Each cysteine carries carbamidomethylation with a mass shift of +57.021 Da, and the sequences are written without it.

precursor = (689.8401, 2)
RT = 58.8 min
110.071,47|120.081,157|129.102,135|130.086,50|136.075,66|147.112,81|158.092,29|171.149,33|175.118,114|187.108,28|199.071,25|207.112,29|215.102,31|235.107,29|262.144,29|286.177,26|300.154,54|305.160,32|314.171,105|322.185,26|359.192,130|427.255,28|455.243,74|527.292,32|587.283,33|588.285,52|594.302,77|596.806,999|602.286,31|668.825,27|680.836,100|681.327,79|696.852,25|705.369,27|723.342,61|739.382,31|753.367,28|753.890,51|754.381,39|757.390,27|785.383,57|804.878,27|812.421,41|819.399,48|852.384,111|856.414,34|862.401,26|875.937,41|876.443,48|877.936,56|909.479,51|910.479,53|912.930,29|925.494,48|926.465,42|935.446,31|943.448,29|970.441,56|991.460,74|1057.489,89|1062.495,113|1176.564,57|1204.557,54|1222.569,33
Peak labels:
y1+ +R	175.118
y2+ +F	322.185
y5+ +ASN	594.302
y6+ +E	723.342
y7+ +E	852.384
y10++ +IAR	596.806
b3+ +ADI	300.154
b5+ +AR	527.292
b7+ +EE	785.383
b8+ +A	856.414
b9+ +S	943.448
b10+ +N	1057.489
b11+ +F	1204.557
y1-NH3+	158.092
y2-NH3+	305.160
y8-NH3+	991.460
y9-NH3+	1062.495
a11+	1176.564
parent-H2O++	680.836
parent-NH3++	681.327
Imm-F	120.081
Top hit: ADIAREEASNFR (prob. 99%)
Modifications: none | Monoisotopic mass: 1377.6637 Da | Share of listed intensity explained: 55% | Backbone bonds with an ion: 9 of 11 | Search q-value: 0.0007 | Stretches of unproven order: A1-D2, A4-R5

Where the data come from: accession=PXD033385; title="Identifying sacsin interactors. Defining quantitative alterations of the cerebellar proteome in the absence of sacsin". Species listed for the study: Homo sapiens and Mus musculus. The study asks what sacsin, the protein lost in the neurodegenerative ataxia ARSACS, does in neurons. Endogenous sacsin was immunoprecipitated from SH-SY5Y cells differentiated into neurons, with SACS knockout cells as the negative control, to find its interactors. Label-free proteomics compared cerebella of 5-month-old Sacs knockout and wild-type mice (3 each, each injected twice). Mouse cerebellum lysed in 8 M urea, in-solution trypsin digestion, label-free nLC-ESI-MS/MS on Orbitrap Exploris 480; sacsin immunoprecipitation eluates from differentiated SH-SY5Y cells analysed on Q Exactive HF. Conditions of this sample: strain: C57BL/6; material: cerebellum; genotype: Sacs knockout; extract: whole tissue lysate (8 M urea); method: Orbitrap Exploris 480. The proteins had been digested by trypsin. Acquired with HCD fragmentation.